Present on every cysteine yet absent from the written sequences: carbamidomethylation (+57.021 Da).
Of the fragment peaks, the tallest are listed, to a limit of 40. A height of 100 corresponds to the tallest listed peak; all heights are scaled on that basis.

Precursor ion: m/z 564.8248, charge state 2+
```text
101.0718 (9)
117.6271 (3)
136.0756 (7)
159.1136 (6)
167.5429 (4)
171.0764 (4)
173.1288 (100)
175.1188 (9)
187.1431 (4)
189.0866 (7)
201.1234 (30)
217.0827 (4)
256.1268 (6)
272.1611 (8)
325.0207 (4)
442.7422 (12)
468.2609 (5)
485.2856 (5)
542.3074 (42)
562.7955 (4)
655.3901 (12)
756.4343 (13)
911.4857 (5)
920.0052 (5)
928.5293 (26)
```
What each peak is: 175.1188 -> y1+, 485.2856 -> y4+, 542.3074 -> y5+, 655.3901 -> y6+, 756.4343 -> y7+, 928.5293 -> y9+, 201.1234 -> b2+, 272.1611 -> b3+, 468.2609 -> y4-NH3+, 911.4857 -> y9-NH3+, 173.1288 -> a2+
Putative IDs:
  SIATTIGPNVR, firm, 99%
Modified residues: none
Calculated monoisotopic mass: 1127.6299 Da
Explained intensity: 76%
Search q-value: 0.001
Specificity: one end was not made by the enzyme
Order not shown by the fragments: S1-I2, P8-V10

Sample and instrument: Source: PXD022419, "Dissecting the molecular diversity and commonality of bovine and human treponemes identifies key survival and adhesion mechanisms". Comparative genomics of bovine digital dermatitis treponemes, human treponemes and a bovine gastrointestinal treponeme, supported by shotgun proteomics of the sequenced strains grown in routine culture. Proteomes were used to confirm expression of genes unique to bovine strains, such as the phosphate utilisation cluster and the mannuronic acid sugar pathway. The digesting enzyme was trypsin. The data come from Q Exactive.